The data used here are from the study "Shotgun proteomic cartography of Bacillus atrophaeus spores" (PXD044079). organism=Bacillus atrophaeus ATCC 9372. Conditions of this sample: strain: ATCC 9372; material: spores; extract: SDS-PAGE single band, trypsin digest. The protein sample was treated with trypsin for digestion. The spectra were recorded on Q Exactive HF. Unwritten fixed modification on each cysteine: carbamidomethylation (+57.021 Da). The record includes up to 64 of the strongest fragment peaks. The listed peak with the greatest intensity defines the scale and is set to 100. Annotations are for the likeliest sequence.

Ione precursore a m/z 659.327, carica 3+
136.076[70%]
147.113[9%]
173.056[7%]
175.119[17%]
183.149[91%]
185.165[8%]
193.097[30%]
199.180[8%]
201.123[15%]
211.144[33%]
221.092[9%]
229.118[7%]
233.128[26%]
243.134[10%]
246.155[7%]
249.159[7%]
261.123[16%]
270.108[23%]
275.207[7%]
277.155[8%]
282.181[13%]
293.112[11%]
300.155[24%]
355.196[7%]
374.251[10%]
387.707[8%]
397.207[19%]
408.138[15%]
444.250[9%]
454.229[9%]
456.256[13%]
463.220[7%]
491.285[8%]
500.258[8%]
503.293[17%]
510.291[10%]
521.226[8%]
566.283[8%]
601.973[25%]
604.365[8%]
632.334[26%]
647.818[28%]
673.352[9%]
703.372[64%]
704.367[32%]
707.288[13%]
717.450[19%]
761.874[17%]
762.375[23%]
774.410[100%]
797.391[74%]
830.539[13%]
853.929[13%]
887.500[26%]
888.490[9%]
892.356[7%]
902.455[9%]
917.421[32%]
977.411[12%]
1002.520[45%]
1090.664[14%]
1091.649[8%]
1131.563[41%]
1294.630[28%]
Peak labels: [(136.076, "Imm-Y"), (173.056, "b_2"), (175.119, "y_1"), (183.149, "int PI-CO"), (201.123, "int DL-CO"), (211.144, "int PI"), (229.118, "int DL"), (246.155, "y_2"), (249.159, "int LY-CO"), (270.108, "b_3"), (277.155, "int LY"), (282.181, "int PIA"), (293.112, "int YE"), (300.155, "int IAD"), (374.251, "y_3"), (387.707, "y_7++"), (397.207, "int DPIA"), (408.138, "int YED"), (444.250, "y_8++"), (454.229, "b_5"), (463.220, "int ADLY"), (503.293, "y_4"), (510.291, "int PIADL"), (521.226, "int DLYE"), (566.283, "y_10++"), (601.973, "y_16+++"), (632.334, "y_5"), (647.818, "y_11++"), (673.352, "int PIADLY"), (703.372, "y_6"), (704.367, "y_12++"), (761.874, "y_13++"), (762.375, "y_13++ 13C"), (774.410, "y_7"), (797.391, "y_14++"), (853.929, "y_15++"), (887.500, "y_8"), (902.455, "y_16++"), (1002.520, "y_9"), (1131.563, "y_10"), (1294.630, "y_11")]
First choice: GDPIADLYEDIAAEEKAR
Match confidence: secure
Modified residues: none
Share of listed intensity explained: 77%
Cleavages seen: 16 of 17
Protein's organism: Bacillus atrophaeus
Observed mass: 1974.959 Da
Stretches of unproven order: G1-D2